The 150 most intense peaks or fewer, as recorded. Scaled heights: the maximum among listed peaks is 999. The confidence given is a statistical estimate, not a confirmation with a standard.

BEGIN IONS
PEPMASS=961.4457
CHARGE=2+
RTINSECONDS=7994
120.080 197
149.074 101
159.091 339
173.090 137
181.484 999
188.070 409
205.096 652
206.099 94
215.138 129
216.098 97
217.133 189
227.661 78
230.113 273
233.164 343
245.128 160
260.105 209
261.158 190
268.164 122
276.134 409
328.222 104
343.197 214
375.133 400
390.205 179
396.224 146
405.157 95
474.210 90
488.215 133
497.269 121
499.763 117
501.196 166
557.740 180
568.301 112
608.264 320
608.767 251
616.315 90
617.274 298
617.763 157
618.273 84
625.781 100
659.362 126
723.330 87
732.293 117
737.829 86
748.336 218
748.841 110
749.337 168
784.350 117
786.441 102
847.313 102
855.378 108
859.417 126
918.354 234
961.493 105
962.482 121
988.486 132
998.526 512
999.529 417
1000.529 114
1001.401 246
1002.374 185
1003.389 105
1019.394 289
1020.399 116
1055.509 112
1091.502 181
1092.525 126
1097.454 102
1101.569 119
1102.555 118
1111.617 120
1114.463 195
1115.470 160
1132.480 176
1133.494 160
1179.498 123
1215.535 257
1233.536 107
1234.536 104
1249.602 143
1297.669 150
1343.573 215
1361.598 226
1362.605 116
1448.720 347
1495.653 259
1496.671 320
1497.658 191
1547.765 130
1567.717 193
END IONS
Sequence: MQDLDEDATLTQLATAW
Estimated probability: 0.99
Elemental formula: C82H128N20O31S | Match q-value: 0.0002 | From protein: Coatomer subunit epsilon (COPE, O14579) | Position in protein: 172-188 | Neutral mass: 1920.877 Da
Identified fragments:
m/z 205.096: y1+
m/z 276.134: y2+
m/z 1547.765: y14+
m/z 260.105: b2+
m/z 375.133: b3+
m/z 488.215: b4+
m/z 732.293: b6+
m/z 847.313: b7+
m/z 918.354: b8+
m/z 1019.394: b9+
m/z 1132.480: b10+
m/z 1233.536: b11+
m/z 1361.598: b12+
m/z 1001.401: b9-H2O+
m/z 1002.374: b9-NH3+
m/z 1114.463: b10-H2O+
m/z 1215.535: b11-H2O+
m/z 1343.573: b12-H2O+
m/z 343.197: int(LTQ)
m/z 159.091: immonium W
m/z 206.099: y1+ iso1
m/z 1020.399: b9+ iso1
m/z 1115.470: b10-H2O+ iso1
m/z 1133.494: b10+ iso1
m/z 1234.536: b11+ iso1
m/z 1362.605: b12+ iso1

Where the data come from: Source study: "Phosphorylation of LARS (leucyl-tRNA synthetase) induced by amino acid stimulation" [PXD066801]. Sample from Homo sapiens. Sample details: strain: HEK293T; material: cells; genotype: overexpression of FLAG-tagged LARS; extract: anti-FLAG affinity purification, in-gel digest of LARS band. The enzyme used for digestion was trypsin. Instrument: Orbitrap Eclipse.